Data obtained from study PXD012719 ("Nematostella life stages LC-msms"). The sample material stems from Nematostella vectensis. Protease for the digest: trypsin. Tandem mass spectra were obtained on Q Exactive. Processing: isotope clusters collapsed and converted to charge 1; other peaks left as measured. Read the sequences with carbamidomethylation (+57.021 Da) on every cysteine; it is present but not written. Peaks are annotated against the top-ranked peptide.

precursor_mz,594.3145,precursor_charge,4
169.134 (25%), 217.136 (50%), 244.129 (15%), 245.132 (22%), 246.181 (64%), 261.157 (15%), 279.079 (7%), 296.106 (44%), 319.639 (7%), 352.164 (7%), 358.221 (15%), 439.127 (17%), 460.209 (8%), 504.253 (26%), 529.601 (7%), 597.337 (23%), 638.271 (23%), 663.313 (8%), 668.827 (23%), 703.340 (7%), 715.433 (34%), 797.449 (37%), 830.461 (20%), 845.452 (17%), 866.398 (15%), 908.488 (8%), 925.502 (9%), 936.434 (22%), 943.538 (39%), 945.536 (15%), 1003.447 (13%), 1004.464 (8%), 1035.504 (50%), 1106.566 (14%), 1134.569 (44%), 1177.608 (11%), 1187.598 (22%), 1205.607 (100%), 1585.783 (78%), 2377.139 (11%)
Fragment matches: 217.136 internal MI-CO, 244.129 b2, 245.132 internal MI, 246.181 y2, 319.639 b5²⁺, 352.164 internal HVD, 460.209 b8-NH3²⁺, 597.337 y5, 638.271 b5, 668.827 b12²⁺, 797.449 y7, 908.488 y8-NH3, 925.502 y8, 936.434 b8, 1035.504 b9, 1134.569 b10, 1177.608 a11, 1187.598 b11-H2O, 1205.607 b11
Top candidate: KDCPHIQGVVAMIQSLHVDVK
Certainty: 99%
Modified residues: only the fixed ones | Chemical formula: C103H172N30O30S2 | Calculated mass: 2373.2297 Da | Precursor error: -0.3 ppm | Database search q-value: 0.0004 | Source protein: UBP-type domain-containing protein (NEMVEDRAFT_v1g239997, A7RQL5) | Protein positions: 14-34 | Observed mass: 2373.229 Da | Order not shown by the fragments: K1-D2, C3-H5, I6-G8, S15-L16, H17-D19, V20-K21